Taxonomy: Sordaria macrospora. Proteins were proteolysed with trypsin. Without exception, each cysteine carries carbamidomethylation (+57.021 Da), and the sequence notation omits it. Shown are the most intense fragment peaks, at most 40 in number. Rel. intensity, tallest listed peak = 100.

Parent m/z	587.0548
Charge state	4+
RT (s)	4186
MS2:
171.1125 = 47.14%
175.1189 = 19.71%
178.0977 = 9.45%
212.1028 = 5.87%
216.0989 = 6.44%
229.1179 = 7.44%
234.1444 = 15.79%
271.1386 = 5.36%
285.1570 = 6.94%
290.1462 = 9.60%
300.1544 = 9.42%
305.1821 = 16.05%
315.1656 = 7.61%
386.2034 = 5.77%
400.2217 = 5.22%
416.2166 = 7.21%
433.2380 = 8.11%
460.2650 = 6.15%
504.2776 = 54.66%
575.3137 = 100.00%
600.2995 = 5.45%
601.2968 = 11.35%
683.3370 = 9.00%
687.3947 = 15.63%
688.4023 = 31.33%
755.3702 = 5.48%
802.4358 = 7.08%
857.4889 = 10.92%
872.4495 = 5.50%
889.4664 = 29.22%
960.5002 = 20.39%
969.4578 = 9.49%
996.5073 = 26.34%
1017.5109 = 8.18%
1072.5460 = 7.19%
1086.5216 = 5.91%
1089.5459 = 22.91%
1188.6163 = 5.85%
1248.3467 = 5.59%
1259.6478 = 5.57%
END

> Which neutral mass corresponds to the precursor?
In daltons, 2344.190, from (m/z − 1.00728) × 4.

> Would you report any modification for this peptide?
No.

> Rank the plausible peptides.
#1 VASAAAETATNVAVEASNLAAQASK (very high)

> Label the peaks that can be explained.
171.11 (b2), 216.10 (int(TN)), 229.12 (int(VE)), 234.14 (y2), 271.14 (int(AAQ)), 285.16 (int(NVA)), 300.15 (int(AVE)), 305.18 (y3), 315.17 (int(TNV)), 386.20 (int(ATNV)), 400.22 (b5), 416.22 (y4-NH3), 433.24 (y4), 504.28 (y5), 575.31 (y6), 600.30 (b7), 683.34 (b8-H2O), 688.40 (y7), 802.44 (y8), 872.45 (y9-NH3), 889.47 (y9), 960.50 (y10), 969.46 (b11-H2O), 1072.55 (y11-NH3), 1086.52 (b12), 1089.55 (y11), 1188.62 (y12), 1259.65 (y13)